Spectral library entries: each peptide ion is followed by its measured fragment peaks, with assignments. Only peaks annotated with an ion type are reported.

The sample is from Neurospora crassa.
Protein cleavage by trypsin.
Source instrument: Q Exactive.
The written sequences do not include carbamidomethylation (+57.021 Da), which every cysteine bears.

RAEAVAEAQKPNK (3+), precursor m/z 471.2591
101.072[14] <immonium Q>,
102.056[32] <immonium E>,
112.088[10] <immonium R-NH3>,
129.103[63] <y1-H2O>,
130.087[13] <y1-NH3>,
147.113[10] <y1>,
261.156[10] <y2>,
311.136[6] <internal EAQ-H2O>,
329.147[4] <internal EAQ>,
340.162[4] <b3-NH3>,
340.199[9] <y3-H2O>,
341.180[12] <y3-NH3>,
357.189[30] <b3>,
358.210[62] <y3>,
400.231[19] <a4>,
428.227[100] <b4>,
468.291[4] <y4-H2O>,
486.305[15] <y4>,
499.301[34] <a5>,
527.296[83] <b5>,
570.338[24] <a6>,
597.335[8] <y5-NH3>,
598.333[58] <b6>,
685.399[21] <y6>,
699.380[13] <a7>,
727.374[28] <b7>,
796.426[3] <y7-H2O>,
798.404[7] <b8>,
814.444[12] <y7>,
885.478[9] <y8>,
926.466[7] <b9>
Confidence: secure, 99%

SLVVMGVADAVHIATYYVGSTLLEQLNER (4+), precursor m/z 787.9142
129.103[4] <internal GV-CO>,
136.076[71] <immonium Y>,
157.098[5] <internal GV>,
171.149[14] <internal VV-CO>,
173.129[88] <a2>,
175.120[22] <y1>,
187.145[4] <internal TL-CO>,
199.145[11] <internal VV>,
199.181[4] <internal LL-CO>,
201.124[100] <b2>,
215.140[7] <internal TL>,
227.176[4] <internal LL>,
235.145[6] <internal YV-CO>,
243.135[5] <internal LE>,
263.140[5] <internal YV>,
288.140[8] <internal VMG>,
300.193[72] <b3>,
304.161[11] <y2>,
399.260[17] <b4>,
401.181[7] <y3-NH3>,
418.205[27] <y3>,
530.302[5] <b5>,
531.290[22] <y4>,
587.322[4] <b6>,
641.337[4] <y5-H2O>,
642.323[10] <y5-NH3>,
659.348[38] <y5>,
761.398[4] <y13++>,
770.378[7] <y6-H2O>,
771.371[5] <y6-NH3>,
884.456[5] <y7-NH3>,
901.475[68] <y7>,
1014.564[19] <y8>,
1115.610[8] <y9>,
1223.627[5] <y22-NH3++>,
1259.660[18] <y11>
Confidence: secure, 99%

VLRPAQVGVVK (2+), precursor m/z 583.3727
101.072[5] <immonium Q>,
112.087[3] <immonium R-NH3>,
129.103[100] <y1-H2O>,
130.087[45] <y1-NH3>,
147.113[73] <y1>,
185.166[3] <a2>,
228.171[4] <y2-H2O>,
246.182[43] <y2>,
297.156[9] <internal PAQ>,
333.210[14] <b6++>,
369.261[12] <b3>,
453.248[11] <internal PAQVG>,
665.410[31] <b6>,
736.481[12] <a7>,
764.479[9] <b7>,
793.509[7] <a8>,
797.485[4] <y8>,
821.501[46] <b8>,
892.573[70] <a9>,
920.566[48] <b9>,
991.642[35] <a10>,
1019.636[15] <b10>
Confidence: secure, 99%